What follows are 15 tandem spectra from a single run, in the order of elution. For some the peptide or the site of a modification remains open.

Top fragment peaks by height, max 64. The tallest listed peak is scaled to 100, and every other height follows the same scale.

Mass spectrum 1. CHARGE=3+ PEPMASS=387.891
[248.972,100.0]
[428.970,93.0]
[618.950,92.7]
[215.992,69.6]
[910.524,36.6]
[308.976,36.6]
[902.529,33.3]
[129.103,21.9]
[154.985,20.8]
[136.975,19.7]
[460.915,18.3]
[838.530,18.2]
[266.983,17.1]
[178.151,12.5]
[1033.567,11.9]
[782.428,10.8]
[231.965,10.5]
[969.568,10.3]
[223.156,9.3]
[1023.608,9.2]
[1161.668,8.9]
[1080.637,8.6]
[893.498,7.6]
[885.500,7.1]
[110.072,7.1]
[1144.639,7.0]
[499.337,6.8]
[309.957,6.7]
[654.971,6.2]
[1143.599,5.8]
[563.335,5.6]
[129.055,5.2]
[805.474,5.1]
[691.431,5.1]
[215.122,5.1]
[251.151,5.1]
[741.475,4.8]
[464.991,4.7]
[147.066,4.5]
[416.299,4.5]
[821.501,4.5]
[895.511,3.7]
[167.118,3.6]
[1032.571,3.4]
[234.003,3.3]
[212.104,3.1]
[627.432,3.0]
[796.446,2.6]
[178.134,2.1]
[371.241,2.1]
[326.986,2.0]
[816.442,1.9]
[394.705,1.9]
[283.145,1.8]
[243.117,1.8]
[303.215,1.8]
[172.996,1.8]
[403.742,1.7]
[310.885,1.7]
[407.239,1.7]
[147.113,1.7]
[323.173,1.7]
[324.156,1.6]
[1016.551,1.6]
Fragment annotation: 129.103 y1-H2O, 147.113 y1, 243.117 b2-NH3, 303.215 y2, 416.299 y3, 499.337 y4-CH4SO, 563.335 y4, 627.432 y5-CH4SO, 691.431 y5, 741.475 y6-CH4SO, 805.474 y6, 838.530 y7-CH4SO, 885.500 y7-NH3, 902.529 y7, 969.568 y8-CH4SO, 1033.567 y8, 1161.668 parent
Possible identities: {"KMPNKM[Oxidation]IRK": "probable, 90%"}
Modified residues: oxidation on M6 | Formula: C49H92N16O12S2 | Species: Homo sapiens

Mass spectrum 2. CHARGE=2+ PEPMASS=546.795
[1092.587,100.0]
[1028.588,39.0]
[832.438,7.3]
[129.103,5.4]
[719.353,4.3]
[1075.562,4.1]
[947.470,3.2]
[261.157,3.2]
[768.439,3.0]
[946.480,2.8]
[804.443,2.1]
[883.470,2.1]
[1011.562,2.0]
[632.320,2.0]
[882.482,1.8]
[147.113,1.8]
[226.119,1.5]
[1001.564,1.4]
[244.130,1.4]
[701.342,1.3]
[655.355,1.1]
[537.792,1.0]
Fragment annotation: 129.103 y1-H2O, 147.113 y1, 244.130 y2-NH3, 261.157 y2, 537.792 parent-H2O 2+, 632.320 b5, 655.355 b6-CH4SO, 701.342 b6-H2O, 719.353 b6, 768.439 b7-CH4SO, 804.443 a7, 832.438 b7, 882.482 b8-CH4SO, 946.480 b8, 1092.587 parent
Possible identities: {"RM[Oxidation]QSLSLNK": "probable, 90%"}
Modified residues: oxidation on M2 | Formula: C44H81N15O15S | Species: Homo sapiens

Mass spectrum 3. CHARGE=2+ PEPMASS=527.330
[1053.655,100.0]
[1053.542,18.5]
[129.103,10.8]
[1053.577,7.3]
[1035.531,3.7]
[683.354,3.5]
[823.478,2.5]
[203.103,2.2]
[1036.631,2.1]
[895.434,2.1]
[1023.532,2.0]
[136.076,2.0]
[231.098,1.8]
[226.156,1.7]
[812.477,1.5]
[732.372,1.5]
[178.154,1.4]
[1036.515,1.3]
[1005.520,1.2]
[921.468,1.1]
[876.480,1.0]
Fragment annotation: 812.477 y7, 1053.655 parent
Possible identities: {"KISPPRSLR": "possible, 60%"}

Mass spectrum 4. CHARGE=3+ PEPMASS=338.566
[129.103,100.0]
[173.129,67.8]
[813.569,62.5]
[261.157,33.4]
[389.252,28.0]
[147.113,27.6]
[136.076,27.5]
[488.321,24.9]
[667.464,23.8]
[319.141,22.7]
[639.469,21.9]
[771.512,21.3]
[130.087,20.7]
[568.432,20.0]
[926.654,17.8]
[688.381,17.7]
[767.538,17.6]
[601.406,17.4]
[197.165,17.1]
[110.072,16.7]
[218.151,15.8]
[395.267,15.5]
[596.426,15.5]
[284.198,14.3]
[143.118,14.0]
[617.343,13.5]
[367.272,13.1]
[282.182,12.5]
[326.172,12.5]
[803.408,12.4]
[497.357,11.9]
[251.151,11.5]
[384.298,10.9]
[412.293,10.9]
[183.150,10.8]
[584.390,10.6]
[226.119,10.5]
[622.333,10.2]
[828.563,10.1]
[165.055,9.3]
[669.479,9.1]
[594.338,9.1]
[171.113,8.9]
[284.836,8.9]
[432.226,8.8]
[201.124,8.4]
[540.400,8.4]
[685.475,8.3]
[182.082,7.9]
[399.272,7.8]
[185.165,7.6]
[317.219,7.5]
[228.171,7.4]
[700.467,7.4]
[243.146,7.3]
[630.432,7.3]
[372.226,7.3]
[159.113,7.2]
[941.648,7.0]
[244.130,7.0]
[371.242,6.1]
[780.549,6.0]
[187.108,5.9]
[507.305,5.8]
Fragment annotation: 129.103 y1-H2O, 130.087 y1-NH3, 147.113 y1, 159.113 y3 2+, 173.129 a2, 201.124 b2, 218.151 y2, 282.182 b3-H2O, 284.198 internal-IVA, 317.219 y3, 412.293 y4-H2O, 497.357 internal-LVRK, 584.390 b5, 813.569 y7, 926.654 y8
Possible identities: {"SLVRKIVAK": "probable, 95%"}
Modified residues: none | Formula: C46H88N14O11 | Species: Homo sapiens

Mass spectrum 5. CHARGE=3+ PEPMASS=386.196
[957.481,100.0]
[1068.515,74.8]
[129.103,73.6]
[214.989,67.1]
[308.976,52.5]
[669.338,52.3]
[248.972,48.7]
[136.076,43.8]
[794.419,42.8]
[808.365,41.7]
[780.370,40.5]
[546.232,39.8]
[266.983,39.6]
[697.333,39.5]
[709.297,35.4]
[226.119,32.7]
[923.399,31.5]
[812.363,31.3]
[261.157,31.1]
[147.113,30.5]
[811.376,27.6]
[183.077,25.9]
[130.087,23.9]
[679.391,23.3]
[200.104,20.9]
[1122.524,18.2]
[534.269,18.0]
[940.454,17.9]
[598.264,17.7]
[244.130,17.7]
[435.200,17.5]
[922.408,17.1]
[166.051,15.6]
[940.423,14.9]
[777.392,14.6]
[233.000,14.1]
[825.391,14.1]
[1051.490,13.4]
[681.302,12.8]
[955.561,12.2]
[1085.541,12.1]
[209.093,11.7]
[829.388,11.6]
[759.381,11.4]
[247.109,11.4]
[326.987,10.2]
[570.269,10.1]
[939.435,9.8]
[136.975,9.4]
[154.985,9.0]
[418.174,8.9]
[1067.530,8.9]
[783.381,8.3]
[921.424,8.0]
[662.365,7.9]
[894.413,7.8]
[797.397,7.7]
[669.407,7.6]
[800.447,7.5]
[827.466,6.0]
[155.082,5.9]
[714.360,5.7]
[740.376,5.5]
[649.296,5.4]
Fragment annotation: 129.103 y1-H2O, 130.087 y1-NH3, 136.076 Imm-Y, 147.113 y1, 183.077 b2-NH3, 200.104 b2, 244.130 y2-NH3, 261.157 y2, 435.200 internal-YDR, 534.269 y8-H2O 2+, 598.264 internal-YDRY, 662.365 y5-NH3, 679.391 y5, 777.392 y6-NH3, 794.419 y6, 940.454 y7-NH3, 957.481 y7, 1067.530 y8-H2O, 1068.515 y8-NH3, 1085.541 y8
Possible identities: {"AQYDRYVNK": "confident, 99%"}
Modified residues: none | Formula: C51H77N15O16 | Species: Homo sapiens

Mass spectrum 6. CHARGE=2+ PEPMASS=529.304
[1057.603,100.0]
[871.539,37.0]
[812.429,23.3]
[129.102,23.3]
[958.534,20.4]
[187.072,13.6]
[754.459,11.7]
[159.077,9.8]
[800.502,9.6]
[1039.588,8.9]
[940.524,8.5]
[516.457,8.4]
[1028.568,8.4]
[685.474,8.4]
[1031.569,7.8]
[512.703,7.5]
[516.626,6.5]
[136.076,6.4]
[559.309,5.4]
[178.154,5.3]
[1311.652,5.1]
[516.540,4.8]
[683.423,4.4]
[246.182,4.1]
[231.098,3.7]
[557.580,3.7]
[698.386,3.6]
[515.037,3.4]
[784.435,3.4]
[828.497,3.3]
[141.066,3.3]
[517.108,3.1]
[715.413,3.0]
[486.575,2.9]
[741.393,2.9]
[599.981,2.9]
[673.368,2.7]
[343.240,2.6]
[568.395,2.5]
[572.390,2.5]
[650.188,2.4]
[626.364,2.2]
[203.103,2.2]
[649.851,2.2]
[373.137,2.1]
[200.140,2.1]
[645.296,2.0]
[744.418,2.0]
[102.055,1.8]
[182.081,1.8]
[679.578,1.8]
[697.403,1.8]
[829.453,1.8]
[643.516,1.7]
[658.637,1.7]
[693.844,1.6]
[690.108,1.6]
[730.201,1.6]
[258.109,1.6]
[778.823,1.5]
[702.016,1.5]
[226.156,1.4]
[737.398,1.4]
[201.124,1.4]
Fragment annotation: 102.055 Imm-E, 159.077 a2, 187.072 b2, 246.182 y2, 258.109 b3, 343.240 y6 2+, 373.137 b4, 572.390 y5, 685.474 y6, 741.393 b7, 784.435 a8, 800.502 y7, 812.429 b8, 871.539 y8, 940.524 b9, 1057.603 parent
Possible identities: {"GEADIRVAKV": "confident, 99%"}
Modified residues: none | Formula: C45H80N14O15 | Species: Homo sapiens

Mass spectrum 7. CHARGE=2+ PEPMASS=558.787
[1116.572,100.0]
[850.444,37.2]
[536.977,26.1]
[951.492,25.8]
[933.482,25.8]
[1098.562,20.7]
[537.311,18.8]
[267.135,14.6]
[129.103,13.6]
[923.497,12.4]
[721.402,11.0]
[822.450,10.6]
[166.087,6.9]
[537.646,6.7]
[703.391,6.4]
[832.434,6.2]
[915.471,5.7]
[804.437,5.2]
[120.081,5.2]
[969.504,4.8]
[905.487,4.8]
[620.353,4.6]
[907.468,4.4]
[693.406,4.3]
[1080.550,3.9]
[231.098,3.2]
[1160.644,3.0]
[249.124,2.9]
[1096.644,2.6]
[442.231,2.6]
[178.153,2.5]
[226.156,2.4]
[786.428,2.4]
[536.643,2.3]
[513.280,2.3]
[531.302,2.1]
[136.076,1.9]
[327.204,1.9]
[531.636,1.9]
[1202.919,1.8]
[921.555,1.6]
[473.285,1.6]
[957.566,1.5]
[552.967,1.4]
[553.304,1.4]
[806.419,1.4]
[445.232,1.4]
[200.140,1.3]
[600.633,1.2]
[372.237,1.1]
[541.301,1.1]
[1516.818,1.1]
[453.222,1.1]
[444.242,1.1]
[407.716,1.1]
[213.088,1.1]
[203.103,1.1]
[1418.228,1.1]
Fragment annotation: 120.081 Imm-F, 166.087 y1, 249.124 y2-H2O, 267.135 y2, 372.237 b3, 473.285 b4, 620.353 b5, 693.406 a6, 703.391 b6-H2O, 721.402 b6, 822.450 a7, 832.434 b7-H2O, 850.444 b7, 923.497 a8, 933.482 b8-H2O, 951.492 b8, 1116.572 parent
Possible identities: {"SRKTFTETF": "confident, 99%"}
Modified residues: none | Formula: C50H77N13O16 | Species: Homo sapiens

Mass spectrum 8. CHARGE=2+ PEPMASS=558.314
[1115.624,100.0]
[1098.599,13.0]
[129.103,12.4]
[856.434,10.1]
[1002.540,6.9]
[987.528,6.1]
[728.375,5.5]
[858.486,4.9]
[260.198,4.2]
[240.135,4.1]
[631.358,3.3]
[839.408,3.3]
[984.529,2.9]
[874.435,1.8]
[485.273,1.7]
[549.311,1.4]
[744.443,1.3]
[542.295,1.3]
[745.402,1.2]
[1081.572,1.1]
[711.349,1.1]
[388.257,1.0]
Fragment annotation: 240.135 b2-H2O, 260.198 y2, 388.257 y3, 485.273 b4, 542.295 b5, 549.311 parent-H2O 2+, 631.358 y5, 711.349 b6-NH3, 728.375 b6, 744.443 y6, 839.408 b7-NH3, 856.434 b7, 858.486 y7, 984.529 b8, 987.528 y8, 1115.624 parent
Possible identities: {"KENLGWQKL": "confident, 99%"}
Modified residues: none | Formula: C51H82N14O14 | Species: Homo sapiens

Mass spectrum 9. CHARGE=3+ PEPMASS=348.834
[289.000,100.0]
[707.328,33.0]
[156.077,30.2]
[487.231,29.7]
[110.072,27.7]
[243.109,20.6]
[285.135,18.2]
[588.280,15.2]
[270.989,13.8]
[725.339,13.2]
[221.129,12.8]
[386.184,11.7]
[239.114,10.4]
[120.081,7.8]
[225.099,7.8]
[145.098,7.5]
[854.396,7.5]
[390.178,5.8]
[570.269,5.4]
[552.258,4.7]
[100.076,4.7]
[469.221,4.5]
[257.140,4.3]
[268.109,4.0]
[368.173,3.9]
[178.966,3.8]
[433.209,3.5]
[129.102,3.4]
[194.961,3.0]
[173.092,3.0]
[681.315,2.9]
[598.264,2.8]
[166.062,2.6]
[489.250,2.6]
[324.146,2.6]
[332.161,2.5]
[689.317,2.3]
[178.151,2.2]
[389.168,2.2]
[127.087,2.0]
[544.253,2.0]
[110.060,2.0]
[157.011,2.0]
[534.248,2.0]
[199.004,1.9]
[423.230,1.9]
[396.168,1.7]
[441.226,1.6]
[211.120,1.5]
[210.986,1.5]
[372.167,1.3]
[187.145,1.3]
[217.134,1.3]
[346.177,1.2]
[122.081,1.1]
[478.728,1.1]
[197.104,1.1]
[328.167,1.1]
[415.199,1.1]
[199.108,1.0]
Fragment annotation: 110.072 Imm-H, 120.081 Imm-F, 145.098 a2, 156.077 y1, 173.092 b2, 199.108 internal-TP, 211.120 internal-HT-CO, 225.099 y2-H2O, 239.114 internal-HT, 243.109 y2, 257.140 internal-FH-CO, 285.135 internal-FH, 328.167 b6 2+, 332.161 internal-PFS, 346.177 internal-TPF, 368.173 internal-TFH-H2O, 372.167 y3-H2O, 386.184 internal-TFH, 390.178 y3, 433.209 internal-TPFS, 469.221 y4-H2O, 487.231 y4, 570.269 y5-H2O, 588.280 y5, 707.328 y6-H2O, 725.339 y6, 854.396 y7-H2O
Possible identities: {"ATFHTPFSH": "confident, 99%"}
Modified residues: none | Formula: C49H65N13O13 | Species: Homo sapiens

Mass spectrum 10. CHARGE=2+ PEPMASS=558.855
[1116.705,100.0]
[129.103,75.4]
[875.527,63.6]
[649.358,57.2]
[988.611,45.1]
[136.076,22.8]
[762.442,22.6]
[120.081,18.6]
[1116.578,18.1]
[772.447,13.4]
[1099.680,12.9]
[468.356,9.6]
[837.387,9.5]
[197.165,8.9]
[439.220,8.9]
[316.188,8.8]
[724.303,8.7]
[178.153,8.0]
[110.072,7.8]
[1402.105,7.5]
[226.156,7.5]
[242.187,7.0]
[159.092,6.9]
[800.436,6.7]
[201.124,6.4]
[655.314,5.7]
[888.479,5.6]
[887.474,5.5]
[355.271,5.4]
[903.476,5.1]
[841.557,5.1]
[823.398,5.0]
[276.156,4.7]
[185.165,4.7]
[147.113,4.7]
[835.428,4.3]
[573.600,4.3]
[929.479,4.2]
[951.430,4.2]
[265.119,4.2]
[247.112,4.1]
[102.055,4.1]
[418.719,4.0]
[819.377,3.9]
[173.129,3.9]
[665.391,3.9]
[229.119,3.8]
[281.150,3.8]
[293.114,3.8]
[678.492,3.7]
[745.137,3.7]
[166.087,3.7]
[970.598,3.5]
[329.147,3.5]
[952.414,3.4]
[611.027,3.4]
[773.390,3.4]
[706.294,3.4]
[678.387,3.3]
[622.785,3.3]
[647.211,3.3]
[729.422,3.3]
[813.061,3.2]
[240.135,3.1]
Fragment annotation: 102.055 Imm-E, 129.103 y1-H2O, 136.076 Imm-Y, 147.113 y1, 242.187 b2, 276.156 y2, 355.271 b3, 439.220 y3, 468.356 b4, 649.358 y5, 678.492 b6, 762.442 y6, 841.557 b7, 875.527 y7, 970.598 b8, 988.611 y8, 1116.705 parent
Possible identities: {"KLIIPIYEK": "confident, 99%"}
Modified residues: none | Formula: C55H93N11O13 | Species: Homo sapiens

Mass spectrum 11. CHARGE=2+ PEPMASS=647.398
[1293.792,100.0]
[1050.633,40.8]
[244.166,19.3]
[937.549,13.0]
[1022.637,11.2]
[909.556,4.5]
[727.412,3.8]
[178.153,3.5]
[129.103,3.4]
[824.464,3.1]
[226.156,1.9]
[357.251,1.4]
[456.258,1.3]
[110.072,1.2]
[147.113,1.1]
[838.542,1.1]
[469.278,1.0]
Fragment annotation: 129.103 y1-H2O, 147.113 y1, 226.156 y2-H2O, 244.166 y2, 357.251 y3, 456.258 b4, 469.278 b9 2+, 727.412 b7, 824.464 b8, 838.542 y8, 909.556 a9, 937.549 b9, 1022.637 a10, 1050.633 b10, 1293.792 parent
Possible identities: {"RLADLTGPIIPK": "confident, 99%"}
Modified residues: none | Formula: C59H104N16O16 | Species: Homo sapiens

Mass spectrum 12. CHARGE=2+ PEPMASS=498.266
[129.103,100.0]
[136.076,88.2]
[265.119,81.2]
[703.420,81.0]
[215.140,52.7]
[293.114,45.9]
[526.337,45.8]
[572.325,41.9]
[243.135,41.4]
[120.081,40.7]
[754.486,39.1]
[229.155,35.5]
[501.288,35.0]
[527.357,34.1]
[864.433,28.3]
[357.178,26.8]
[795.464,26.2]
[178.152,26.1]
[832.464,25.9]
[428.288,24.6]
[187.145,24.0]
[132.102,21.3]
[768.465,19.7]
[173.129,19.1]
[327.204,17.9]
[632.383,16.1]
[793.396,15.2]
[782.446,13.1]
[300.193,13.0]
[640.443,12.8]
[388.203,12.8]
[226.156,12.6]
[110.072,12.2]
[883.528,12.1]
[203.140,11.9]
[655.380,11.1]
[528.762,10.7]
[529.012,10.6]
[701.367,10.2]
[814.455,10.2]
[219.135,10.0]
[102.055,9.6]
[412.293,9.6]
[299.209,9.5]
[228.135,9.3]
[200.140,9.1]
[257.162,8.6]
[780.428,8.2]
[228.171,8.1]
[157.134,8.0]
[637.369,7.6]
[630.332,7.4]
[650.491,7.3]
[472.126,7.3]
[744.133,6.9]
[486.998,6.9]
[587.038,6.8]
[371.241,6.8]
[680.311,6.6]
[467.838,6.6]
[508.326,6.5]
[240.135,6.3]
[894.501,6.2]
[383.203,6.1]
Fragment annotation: 102.055 Imm-E, 132.102 y1, 136.076 Imm-Y, 203.140 y2, 257.162 internal-AGK, 265.119 a2, 293.114 b2, 388.203 internal-AGKM, 632.383 y6, 680.311 b6, 703.420 y7, 793.396 b7, 814.455 y8-H2O, 832.464 y8, 864.433 b8
Possible identities: {"YEAGKMLAI": "confident, 99%"}
Modified residues: none | Formula: C45H74N10O13S | Species: Homo sapiens

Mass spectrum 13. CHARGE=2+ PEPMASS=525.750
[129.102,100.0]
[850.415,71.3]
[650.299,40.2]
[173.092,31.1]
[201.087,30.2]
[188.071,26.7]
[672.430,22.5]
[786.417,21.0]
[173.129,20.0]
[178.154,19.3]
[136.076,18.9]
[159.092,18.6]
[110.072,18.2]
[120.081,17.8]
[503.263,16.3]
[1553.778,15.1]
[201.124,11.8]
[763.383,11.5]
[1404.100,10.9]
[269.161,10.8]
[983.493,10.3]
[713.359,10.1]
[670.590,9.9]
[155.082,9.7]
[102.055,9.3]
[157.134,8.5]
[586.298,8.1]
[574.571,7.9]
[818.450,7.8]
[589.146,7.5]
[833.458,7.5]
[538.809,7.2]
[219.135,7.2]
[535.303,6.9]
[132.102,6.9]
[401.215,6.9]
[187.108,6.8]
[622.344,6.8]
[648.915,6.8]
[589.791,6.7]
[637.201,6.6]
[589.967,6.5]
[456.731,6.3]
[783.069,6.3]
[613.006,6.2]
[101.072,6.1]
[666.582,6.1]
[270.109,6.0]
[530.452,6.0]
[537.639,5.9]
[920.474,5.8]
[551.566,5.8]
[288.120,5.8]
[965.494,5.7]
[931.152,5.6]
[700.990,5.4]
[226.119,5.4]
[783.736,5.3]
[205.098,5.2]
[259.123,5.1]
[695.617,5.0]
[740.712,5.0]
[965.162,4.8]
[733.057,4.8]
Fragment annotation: 102.055 Imm-E, 110.072 Imm-H, 120.081 Imm-F, 132.102 y1, 173.092 a2, 201.087 b2, 269.161 y2, 270.109 b3-H2O, 288.120 b3, 503.263 y4, 586.298 y5-CH4SO, 650.299 y5, 763.383 y6, 786.417 y7-CH4SO, 850.415 y7
Possible identities: {"AESIM[Oxidation]SFHI": "confident, 99%"}
Modified residues: oxidation on M5 | Formula: C46H71N11O15S | Species: Homo sapiens

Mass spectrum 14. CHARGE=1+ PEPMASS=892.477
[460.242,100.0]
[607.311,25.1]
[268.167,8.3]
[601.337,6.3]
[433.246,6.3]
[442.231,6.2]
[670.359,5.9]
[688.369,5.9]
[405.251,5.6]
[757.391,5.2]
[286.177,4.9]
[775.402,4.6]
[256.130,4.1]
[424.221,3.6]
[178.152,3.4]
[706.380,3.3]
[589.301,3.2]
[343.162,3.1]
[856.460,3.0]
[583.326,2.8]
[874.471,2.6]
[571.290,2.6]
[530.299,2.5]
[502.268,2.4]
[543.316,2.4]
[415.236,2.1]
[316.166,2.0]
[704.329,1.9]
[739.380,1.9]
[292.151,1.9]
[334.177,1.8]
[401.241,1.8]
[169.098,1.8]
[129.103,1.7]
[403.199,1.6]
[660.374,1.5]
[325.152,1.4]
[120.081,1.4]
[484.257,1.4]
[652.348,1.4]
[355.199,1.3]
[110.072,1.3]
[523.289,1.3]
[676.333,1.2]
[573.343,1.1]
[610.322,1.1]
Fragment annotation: 120.081 Imm-F, 169.098 internal-PA, 256.130 internal-PAS, 286.177 b3, 292.151 y3, 316.166 internal-FPA, 334.177 internal-SVF, 343.162 internal-PASS, 403.199 internal-FPAS, 405.251 a4, 415.236 b4-H2O, 433.246 b4, 442.231 y5-H2O, 460.242 y5, 530.299 b5, 573.343 a6, 583.326 b6-H2O, 589.301 y6-H2O, 601.337 b6, 607.311 y6, 660.374 a7, 670.359 b7-H2O, 688.369 b7, 706.380 y7, 757.391 b8-H2O, 775.402 b8, 874.471 parent-H2O
Possible identities: {"VSVFPASSV": "confident, 99%"}
Modified residues: none | Formula: C41H65N9O13 | Species: Homo sapiens

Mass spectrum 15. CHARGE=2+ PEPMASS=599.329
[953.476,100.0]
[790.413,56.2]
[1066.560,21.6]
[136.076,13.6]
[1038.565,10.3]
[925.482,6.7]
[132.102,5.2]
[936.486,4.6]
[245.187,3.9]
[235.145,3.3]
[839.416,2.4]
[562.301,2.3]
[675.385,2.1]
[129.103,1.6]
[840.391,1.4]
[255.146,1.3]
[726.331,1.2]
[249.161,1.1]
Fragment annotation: 132.102 y1, 136.076 Imm-Y, 245.187 y2, 562.301 b4, 675.385 b5, 790.413 b6, 925.482 a7, 953.476 b7, 1038.565 a8, 1066.560 b8
Possible identities: {"IRYELDYIL": "confident, 99%"}
Modified residues: none | Formula: C57H88N12O16 | Species: Homo sapiens

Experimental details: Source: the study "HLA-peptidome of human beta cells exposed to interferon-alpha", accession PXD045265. The sample was sourced from Homo sapiens. Immunopeptidomics of the human ECN90 beta-cell line, resting or exposed to interferon-alpha, to see how the cytokine changes the HLA class I peptide repertoire. Only interferon-alpha-treated runs are present in this subset, with biological replicates split into odd and even HPLC fractions. Sample details: strain: ECN90 beta-cell line; material: pancreatic beta cells; treatment: interferon-alpha; fraction: even HPLC fractions pool. Proteolytic digestion was not part of the sample preparation. Run on Q Exactive HF.